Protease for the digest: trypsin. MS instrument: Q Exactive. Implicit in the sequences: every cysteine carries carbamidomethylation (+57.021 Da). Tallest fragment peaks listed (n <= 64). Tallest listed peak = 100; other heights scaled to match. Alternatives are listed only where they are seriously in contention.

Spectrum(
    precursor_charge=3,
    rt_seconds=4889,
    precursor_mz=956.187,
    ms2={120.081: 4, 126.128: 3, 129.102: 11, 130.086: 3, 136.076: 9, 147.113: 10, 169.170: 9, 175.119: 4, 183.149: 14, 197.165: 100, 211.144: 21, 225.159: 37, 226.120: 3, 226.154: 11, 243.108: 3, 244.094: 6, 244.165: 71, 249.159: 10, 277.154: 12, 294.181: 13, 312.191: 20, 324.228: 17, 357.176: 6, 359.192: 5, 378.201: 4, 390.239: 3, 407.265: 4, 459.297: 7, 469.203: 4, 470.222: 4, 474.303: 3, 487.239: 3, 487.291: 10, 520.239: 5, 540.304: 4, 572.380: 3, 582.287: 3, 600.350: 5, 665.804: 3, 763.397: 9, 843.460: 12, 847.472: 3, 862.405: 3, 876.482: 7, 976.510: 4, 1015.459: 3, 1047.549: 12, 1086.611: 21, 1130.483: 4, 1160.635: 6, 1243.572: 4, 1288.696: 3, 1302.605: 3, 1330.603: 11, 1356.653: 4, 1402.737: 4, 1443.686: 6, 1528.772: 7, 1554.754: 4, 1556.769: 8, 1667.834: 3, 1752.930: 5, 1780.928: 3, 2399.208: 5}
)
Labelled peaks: 147.11 is y1+ | 244.17 is y2+ | 359.19 is y3+ | 763.40 is y6+ | 876.48 is y7+ | 1086.61 is y9+ | 600.35 is y10++ | 225.16 is b2+ | 312.19 is b3+ | 540.30 is b5+ | 1554.75 is b13+ | 1667.83 is b14+ | 1780.93 is b15+ | 129.10 is y1-H2O+ | 130.09 is y1-NH3+ | 226.15 is y2-H2O+ | 470.22 is y4-NH3+ | 294.18 is b3-H2O+ | 407.27 is b4-H2O+ | 197.17 is a2+ | 1752.93 is a15+ | 183.15 is int(IP-CO) | 211.14 is int(IP) | 226.12 is int(PQ) | 243.11 is int(QN) | 244.09 is int(EN) | 249.16 is int(LY-CO) | 277.15 is int(LY) | 324.23 is int(LIP) | 357.18 is int(NEL) | 390.24 is int(LLY) | 469.20 is int(PQNE) | 487.29 is int(PLLY) | 520.24 is int(YIQD) | 582.29 is int(PQNEL) | 120.08 is imm. F | 136.08 is imm. Y
Peptide call: [Delta:H(2)C(2)]-VVSLDENFRPQNELIPLLYIQDPK, possible
Precursor neutral mass: 2865.539 Da